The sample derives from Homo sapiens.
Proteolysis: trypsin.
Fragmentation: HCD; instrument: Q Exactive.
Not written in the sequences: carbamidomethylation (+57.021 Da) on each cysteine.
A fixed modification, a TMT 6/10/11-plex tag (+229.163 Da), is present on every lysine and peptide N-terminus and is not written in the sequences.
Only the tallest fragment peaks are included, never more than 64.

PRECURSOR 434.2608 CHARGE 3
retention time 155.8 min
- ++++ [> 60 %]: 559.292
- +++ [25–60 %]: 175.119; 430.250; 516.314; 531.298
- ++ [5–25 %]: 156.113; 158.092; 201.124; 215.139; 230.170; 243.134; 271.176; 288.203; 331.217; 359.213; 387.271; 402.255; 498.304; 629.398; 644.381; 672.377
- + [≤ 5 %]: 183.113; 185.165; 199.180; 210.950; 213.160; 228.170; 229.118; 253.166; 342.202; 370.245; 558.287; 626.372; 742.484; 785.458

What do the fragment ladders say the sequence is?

Precursor: m/z 434.2608; charge: 3+; neutral mass: 1299.761 Da.

For the y series, read from the C-terminus and start from water plus a proton (19.018):
y1 175.119: +156.101 = R
y2 288.203: +113.084 = L/I
y3 387.271: +99.068 = V
y4 516.314: +129.043 = E
y5 629.398: +113.084 = L/I
y6 742.484: +113.086 = L/I
Difference between MH+ and the last y ion: 558.28 = residues left unassigned

b series, reading in from the N-terminus, initial value a proton (1.007):
b1 359.213: +358.206 = E with the terminal +229.16
b2 430.250: +71.037 = A
b3 559.292: +129.042 = E
b4 672.377: +113.085 = L/I
b5 785.458: +113.081 = L/I

Matched to EAEILEVLR, 1299.760 Da calc. The mass differences alone cannot distinguish L from I.

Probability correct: 0.99
Peak assignments:
559.292  b3
516.314  y4
430.250  b2
175.119  y1
531.298  a3
387.271  y3
672.377  b4
359.213  b1
629.398  y5
271.176  y2-NH3
402.255  a2
288.203  y2
498.304  y4-H2O
243.134  int. EI
644.381  a4
230.170  tag ion
158.092  y1-NH3
201.124  int. EV-CO
331.217  a1
215.139  int. EI-CO
229.118  int. EV
342.202  int. LEV
185.165  int. VL-CO
785.458  b5
370.245  y3-NH3
742.484  y6
213.160  int. VL